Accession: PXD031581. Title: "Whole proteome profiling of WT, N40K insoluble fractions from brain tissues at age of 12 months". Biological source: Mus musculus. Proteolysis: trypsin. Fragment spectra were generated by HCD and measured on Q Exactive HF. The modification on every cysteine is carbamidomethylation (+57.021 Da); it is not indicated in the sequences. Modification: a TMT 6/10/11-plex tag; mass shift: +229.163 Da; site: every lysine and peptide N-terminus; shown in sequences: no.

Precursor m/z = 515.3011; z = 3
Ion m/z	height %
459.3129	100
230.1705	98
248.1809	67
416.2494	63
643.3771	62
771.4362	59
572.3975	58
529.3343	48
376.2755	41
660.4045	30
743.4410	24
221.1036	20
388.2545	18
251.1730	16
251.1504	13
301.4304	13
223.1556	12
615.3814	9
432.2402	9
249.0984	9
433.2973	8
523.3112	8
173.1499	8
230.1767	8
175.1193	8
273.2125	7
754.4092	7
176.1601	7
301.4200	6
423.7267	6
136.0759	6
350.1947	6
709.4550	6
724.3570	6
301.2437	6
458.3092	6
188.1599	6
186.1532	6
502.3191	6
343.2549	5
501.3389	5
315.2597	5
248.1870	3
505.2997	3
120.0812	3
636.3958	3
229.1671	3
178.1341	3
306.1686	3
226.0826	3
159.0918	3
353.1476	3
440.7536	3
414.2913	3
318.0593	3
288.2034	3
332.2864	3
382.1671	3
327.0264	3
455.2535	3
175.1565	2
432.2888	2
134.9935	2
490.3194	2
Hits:
#1 WINQHLM[Oxidation]K - secure
Calculated mass: 1542.8746 Da; Error: +4.4 ppm; Explained intensity: 63%; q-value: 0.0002; From protein: Dystonin (Dst, Q91ZU6); Location: 44-51; Protein's organism: Mus musculus; Order not fixed by the main ion series: none
Peaks accounted for:
159.0918  immonium W
230.1705  tag ion
376.2755  y1+
388.2545  a1+
416.2494  b1+
459.3129  y2-CH4SO+
501.3389  a2+
505.2997  y2-H2O+
523.3112  y2+
529.3343  b2+
572.3975  y3-CH4SO+
615.3814  a3+
636.3958  y3+
643.3771  b3+
709.4550  y4-CH4SO+
743.4410  a4+
754.4092  b4-NH3+
771.4362  b4+